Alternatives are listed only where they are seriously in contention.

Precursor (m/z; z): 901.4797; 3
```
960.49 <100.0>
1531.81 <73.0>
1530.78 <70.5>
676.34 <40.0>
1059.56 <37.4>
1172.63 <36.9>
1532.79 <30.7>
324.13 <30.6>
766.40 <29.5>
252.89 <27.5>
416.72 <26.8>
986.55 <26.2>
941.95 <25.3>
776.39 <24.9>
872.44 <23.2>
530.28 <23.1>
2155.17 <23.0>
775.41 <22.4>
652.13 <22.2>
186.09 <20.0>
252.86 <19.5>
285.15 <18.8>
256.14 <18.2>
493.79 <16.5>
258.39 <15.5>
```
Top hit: [Carbamidomethyl]-HEPVGVVGQVIPWNFPLLMQAWK
Estimated probability: 20%
Competing matches: H[Carbamidomethyl]EPVGVVGQVIPWNFPLLMQAWK, probability 20%
Observed mass: 2701.417 Da
Labelled peaks for the first candidate:
- 986.55: y8
- 1530.78: y12
- 324.13: b2
- 676.34: b6
- 775.41: b7
- 416.72: b8++
- 960.49: b9
- 1059.56: b10
- 530.28: b10++
- 1172.63: b11
- 186.09: int. GQ
- 285.15: int. VGQ

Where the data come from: Sample from Nematostella vectensis. The peptides result from digestion with trypsin. Instrument of acquisition: Q Exactive. Where isotope peaks gave a fragment's charge, it was converted to its singly charged m/z.